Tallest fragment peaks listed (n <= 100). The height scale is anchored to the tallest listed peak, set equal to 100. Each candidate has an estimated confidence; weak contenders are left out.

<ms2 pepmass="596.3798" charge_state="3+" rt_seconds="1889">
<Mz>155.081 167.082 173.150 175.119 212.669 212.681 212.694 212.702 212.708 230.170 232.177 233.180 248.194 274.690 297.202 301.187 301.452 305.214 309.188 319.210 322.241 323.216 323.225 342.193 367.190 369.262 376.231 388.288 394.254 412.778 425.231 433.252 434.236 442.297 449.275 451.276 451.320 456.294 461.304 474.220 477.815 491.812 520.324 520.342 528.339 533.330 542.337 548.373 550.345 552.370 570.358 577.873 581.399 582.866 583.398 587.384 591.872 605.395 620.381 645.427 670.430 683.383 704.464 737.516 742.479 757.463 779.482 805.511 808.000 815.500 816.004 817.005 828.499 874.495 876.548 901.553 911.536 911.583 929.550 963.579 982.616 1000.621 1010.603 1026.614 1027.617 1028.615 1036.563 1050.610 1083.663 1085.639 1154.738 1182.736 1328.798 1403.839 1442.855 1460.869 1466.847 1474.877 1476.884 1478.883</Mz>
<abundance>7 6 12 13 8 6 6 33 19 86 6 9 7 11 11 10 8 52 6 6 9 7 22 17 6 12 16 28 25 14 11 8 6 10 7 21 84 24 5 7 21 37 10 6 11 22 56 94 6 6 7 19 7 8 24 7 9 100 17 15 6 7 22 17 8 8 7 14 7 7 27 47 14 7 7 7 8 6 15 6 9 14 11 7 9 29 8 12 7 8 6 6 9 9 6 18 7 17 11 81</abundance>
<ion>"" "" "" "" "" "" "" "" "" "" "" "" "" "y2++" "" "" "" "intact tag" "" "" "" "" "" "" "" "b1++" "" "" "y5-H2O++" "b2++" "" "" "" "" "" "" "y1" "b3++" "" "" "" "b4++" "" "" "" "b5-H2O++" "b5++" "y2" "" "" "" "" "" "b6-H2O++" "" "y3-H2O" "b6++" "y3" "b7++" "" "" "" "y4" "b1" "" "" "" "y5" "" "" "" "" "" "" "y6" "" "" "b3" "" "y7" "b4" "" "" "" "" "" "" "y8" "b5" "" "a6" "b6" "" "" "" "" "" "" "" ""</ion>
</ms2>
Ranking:
* [TMTpro]-K[TMTpro]SSATVGPK[TMTpro], probability 0.99
Error: +2.3 ppm; Explained intensity: 41%; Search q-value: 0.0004; Source protein: Histone H2AX (H2ax, P27661); Protein's organism: Mus musculus

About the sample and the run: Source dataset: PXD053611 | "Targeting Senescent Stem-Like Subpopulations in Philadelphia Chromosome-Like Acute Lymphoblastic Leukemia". The analysed material came from Mus musculus. Experimental condition: run type: fraction series; material: leukemia cells from xenograft; health: CRLF2-rearranged Ph-like B-cell acute lymphoblastic leukemia; treatment: ruxolitinib in vivo; extract: TiO2 phosphopeptide enrichment; mixed channels: ruxolitinib 0, 3, 7, 28, 56 days in two xenograft models; fraction: 11. The sample was digested using trypsin. Fragmentation by HCD; spectra measured on Q Exactive HF.